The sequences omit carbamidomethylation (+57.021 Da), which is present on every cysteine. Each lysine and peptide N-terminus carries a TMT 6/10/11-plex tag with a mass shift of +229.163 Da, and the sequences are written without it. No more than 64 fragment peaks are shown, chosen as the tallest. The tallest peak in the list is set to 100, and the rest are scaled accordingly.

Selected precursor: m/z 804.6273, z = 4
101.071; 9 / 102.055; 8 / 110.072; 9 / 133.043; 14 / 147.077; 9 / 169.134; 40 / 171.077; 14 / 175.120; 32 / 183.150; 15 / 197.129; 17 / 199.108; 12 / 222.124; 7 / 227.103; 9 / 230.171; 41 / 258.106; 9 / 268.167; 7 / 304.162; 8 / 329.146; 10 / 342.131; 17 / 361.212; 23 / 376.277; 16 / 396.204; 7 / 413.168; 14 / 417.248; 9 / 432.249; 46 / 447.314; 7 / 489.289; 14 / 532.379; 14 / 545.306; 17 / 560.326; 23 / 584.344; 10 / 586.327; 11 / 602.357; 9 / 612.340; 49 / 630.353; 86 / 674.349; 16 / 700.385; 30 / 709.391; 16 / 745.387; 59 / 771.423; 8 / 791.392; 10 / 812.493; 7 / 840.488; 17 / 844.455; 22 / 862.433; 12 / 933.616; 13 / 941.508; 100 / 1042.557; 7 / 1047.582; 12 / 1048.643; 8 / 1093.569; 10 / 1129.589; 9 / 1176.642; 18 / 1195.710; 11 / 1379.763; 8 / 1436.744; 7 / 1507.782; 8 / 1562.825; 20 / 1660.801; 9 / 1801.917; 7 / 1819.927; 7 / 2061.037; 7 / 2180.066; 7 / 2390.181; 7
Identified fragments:
m/z 175.12: y1 +R
m/z 304.16: y2 +E
m/z 417.25: y3 +I
m/z 545.31: y4 +Q
m/z 674.35: y5 +E
m/z 745.39: y6 +A
m/z 844.46: y7 +V
m/z 941.51: y8 +P
m/z 1042.56: y9 +T
m/z 1129.59: y10 +S
m/z 361.21: b1 +M
m/z 432.25: b2 +A
m/z 630.35: b4 +PT
m/z 840.49: b6 +PI
m/z 1660.80: b13
m/z 612.34: b4-H2O
m/z 709.39: b5-H2O
m/z 1562.83: b13-H3PO4
m/z 602.36: a4
m/z 812.49: a6
m/z 169.13: PV-CO internal
m/z 197.13: PV internal
m/z 199.11: PT internal
m/z 268.17: PVA internal
m/z 329.15: AEQ internal
m/z 101.07: imm(Q)
m/z 102.06: imm(E)
m/z 230.17: tag ion
Best hit: MAPTPIPTRS[Phospho]PSDSS[Phospho]TASTPVAEQIER [25%]; alternatively MAPTPIPTRS[Phospho]PSDSST[Phospho]ASTPVAEQIER [20%]; alternatively MAPTPIPTRS[Phospho]PSDS[Phospho]STASTPVAEQIER [15%]; alternatively MAPTPIPT[Phospho]RSPSDSS[Phospho]TASTPVAEQIER [5%]
The doubt is over which residue is modified.
Observed mass: 3214.480 Da

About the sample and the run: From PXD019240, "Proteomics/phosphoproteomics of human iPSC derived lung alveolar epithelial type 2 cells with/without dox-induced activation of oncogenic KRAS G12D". Species: Homo sapiens. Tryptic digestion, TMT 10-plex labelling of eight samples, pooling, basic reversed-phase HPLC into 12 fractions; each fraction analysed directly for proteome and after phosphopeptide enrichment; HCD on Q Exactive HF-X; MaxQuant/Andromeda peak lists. Sample details: strain: iPSC line with NKX2-1 GFP and SFTPC tdTomato reporters; material: iPSC-derived alveolar epithelial type 2 cells; genotype: doxycycline-inducible KRAS G12D in AAVS1; extract: phosphopeptide enrichment; tmt mix: doxycycline vs vehicle. Digestion was done with trypsin. Measured on Q Exactive HF-X. Processing: isotope clusters collapsed and converted to charge 1; other peaks left as measured.